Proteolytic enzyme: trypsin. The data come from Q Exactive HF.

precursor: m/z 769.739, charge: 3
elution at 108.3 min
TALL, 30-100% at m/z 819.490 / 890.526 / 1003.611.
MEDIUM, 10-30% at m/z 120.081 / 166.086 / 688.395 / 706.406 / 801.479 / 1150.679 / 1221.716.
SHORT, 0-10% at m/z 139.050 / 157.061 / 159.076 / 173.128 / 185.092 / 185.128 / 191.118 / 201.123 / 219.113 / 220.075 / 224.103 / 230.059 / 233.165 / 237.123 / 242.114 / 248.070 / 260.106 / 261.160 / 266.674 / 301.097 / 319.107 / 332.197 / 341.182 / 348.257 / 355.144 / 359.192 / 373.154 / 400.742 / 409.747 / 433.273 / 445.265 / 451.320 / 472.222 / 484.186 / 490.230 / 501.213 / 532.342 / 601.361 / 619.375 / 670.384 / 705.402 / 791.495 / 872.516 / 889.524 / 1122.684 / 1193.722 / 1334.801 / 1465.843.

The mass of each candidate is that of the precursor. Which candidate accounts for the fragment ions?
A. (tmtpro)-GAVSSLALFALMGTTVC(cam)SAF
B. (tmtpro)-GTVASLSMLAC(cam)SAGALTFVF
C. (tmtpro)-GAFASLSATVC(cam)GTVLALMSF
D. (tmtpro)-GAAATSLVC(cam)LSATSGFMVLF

The answer is A, (tmtpro)-GAVSSLALFALMGTTVC(cam)SAF. A count of matched b and y ions gives 14 for A, 1 for B, 2 for C and 2 for D.

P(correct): 99%
Fragment assignments: 166.09 [y1], 237.12 [y2], 484.19 [y4], 433.27 [b2], 532.34 [b3], 619.38 [b4], 706.41 [b5], 819.49 [b6], 890.53 [b7], 1003.61 [b8], 1150.68 [b9], 1221.72 [b10], 1334.80 [b11], 1465.84 [b12], 219.11 [y2-H2O], 601.36 [b4-H2O], 688.40 [b5-H2O], 801.48 [b6-H2O], 872.52 [b7-H2O], 791.50 [a6], 1122.68 [a9], 1193.72 [a10], 159.08 [internal-GT], 173.13 [internal-SL-CO], 185.13 [internal-LA], 201.12 [internal-SL], 220.08 [internal-C(cam)S-CO], 230.06 [internal-C(cam)S-H2O], 233.17 [internal-LF-CO], 248.07 [internal-C(cam)S], 260.11 [internal-VC(cam)], 261.16 [internal-LF], 301.10 [internal-C(cam)SA-H2O], 319.11 [internal-C(cam)SA], 332.20 [internal-ALF], 359.19 [internal-SSLA], 120.08 [imm(F)]